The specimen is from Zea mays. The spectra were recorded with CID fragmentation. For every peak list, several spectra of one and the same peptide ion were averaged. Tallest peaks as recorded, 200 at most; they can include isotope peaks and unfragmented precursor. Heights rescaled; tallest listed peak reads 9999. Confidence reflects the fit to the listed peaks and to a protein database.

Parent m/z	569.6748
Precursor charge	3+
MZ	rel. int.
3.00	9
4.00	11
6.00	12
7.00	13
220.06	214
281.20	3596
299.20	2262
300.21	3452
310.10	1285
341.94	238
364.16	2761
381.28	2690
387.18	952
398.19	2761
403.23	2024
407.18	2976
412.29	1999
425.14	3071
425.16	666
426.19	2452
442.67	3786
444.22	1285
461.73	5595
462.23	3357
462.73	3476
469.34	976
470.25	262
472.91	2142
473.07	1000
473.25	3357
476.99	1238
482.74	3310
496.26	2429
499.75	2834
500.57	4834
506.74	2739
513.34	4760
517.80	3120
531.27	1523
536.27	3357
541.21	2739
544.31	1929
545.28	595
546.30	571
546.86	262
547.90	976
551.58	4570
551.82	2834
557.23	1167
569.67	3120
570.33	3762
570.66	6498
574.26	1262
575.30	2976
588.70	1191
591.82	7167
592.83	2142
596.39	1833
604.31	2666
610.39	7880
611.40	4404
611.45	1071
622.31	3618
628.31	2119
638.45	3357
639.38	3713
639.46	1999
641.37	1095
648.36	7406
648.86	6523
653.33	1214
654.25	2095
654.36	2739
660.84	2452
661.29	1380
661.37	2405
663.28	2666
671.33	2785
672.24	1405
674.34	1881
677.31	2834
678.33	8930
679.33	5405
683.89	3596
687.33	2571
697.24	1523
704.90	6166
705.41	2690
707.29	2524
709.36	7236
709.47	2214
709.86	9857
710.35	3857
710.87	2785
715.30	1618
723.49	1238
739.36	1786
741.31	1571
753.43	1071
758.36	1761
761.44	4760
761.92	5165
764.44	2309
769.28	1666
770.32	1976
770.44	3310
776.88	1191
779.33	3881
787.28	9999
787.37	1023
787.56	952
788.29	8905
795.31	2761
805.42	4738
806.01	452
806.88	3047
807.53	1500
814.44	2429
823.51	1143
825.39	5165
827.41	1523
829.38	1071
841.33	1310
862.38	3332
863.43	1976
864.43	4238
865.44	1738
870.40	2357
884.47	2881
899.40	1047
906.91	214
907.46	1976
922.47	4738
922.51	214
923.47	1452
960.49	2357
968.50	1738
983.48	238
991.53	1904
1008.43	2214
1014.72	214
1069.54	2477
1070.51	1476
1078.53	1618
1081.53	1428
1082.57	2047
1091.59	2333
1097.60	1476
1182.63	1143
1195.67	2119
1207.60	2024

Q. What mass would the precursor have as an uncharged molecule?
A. A neutral mass of 1706.003 Da follows from (m/z − 1.00728) × 3.

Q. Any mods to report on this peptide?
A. Yes. Modification entry: carbamidomethylation on C10.

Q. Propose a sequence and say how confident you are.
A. GKLIIIANNC[Carbamidomethyl]PPLRK (secure)

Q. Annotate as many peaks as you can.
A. 513.34 = y4; 610.39 = y5; 770.44 = y6; 884.47 = y7; 499.75 = y8^2; 1069.54 = y9; 1182.63 = y10; 591.82 = y10^2; 648.36 = y11^2; 704.90 = y12^2; 761.44 = y13^2; 299.20 = b3; 412.29 = b4; 638.45 = b6; 1097.60 = b10; 281.20 = b3-H2O; 569.67 = precursor^3; 611.40 = y5 isotope; 639.46 = b6 isotope; 648.86 = y11^2 isotope; 705.41 = y12^2 isotope

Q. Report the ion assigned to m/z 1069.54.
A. m/z 1069.54 corresponds to y9, i.e. the last 9 residues (ANNCPPLRK), charge 1+.